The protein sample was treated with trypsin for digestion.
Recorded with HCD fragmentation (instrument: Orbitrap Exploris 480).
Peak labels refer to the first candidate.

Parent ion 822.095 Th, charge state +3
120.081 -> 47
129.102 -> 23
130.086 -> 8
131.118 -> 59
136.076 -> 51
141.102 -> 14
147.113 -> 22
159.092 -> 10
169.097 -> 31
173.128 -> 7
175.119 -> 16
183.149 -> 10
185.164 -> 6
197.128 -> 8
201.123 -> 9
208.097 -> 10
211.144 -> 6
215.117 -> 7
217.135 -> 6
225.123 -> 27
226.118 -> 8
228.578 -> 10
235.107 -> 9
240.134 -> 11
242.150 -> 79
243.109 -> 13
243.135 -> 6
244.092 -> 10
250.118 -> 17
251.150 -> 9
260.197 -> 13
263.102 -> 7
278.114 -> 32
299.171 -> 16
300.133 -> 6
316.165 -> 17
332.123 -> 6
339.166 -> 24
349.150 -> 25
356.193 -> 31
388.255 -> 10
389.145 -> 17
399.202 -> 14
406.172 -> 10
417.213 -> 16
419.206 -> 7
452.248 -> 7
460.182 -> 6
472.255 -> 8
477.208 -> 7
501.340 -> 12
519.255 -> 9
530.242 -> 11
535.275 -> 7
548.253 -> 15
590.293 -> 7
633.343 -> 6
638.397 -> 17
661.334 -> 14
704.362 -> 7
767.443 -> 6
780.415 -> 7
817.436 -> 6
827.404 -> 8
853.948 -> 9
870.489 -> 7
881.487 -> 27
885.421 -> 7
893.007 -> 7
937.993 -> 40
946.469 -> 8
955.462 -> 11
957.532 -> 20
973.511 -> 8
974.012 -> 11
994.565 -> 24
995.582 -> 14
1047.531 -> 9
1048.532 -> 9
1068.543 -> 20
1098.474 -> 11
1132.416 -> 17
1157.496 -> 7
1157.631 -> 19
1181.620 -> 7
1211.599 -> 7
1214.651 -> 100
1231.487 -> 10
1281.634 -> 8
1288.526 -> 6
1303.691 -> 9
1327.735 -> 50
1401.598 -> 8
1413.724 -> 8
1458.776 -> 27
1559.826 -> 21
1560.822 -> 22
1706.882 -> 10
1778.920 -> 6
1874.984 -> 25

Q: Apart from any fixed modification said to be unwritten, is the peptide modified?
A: No.

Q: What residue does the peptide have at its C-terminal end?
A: Residue: lysine (K).

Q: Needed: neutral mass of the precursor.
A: 2463.263 Da; that is (m/z − 1.00728) times 3.

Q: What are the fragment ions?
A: 120.081 is imm. F | 129.102 is y1-H2O | 130.086 is y1-NH3 | 136.076 is imm. Y | 141.102 is AP-CO internal | 147.113 is y1 | 169.097 is AP internal | 225.123 is b2-NH3 | 235.107 is YA internal | 240.134 is APA internal | 242.150 is b2 | 243.109 is QN internal | 244.092 is NE internal | 250.118 is NY-CO internal | 251.150 is HL internal | 260.197 is y2 | 278.114 is NY internal | 316.165 is PAF internal | 339.166 is b3-NH3 | 349.150 is NYA internal | 356.193 is b3 | 388.255 is y3 | 406.172 is QNY internal | 417.213 is PAFT internal | 477.208 is QNYA internal | 501.340 is y4 | 519.255 is b4 | 548.253 is PAFTM internal | 590.293 is b5 | 638.397 is y5 | 661.334 is PAFTML internal | 767.443 is y6 | 780.415 is y13^2+ | 853.948 is y14^2+ | 881.487 is y7 | 937.993 is y16^2+ | 973.511 is y17^2+ | 974.012 is y17^2+ isotope | 994.565 is y8 | 1157.631 is y9 | 1214.651 is y10 | 1327.735 is y11 | 1458.776 is y12 | 1559.826 is y13 | 1560.822 is y13 isotope | 1706.882 is y14 | 1874.984 is y16

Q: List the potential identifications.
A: IQNYAPAFTMLGYLNEHLQLK
Est. probability: 99%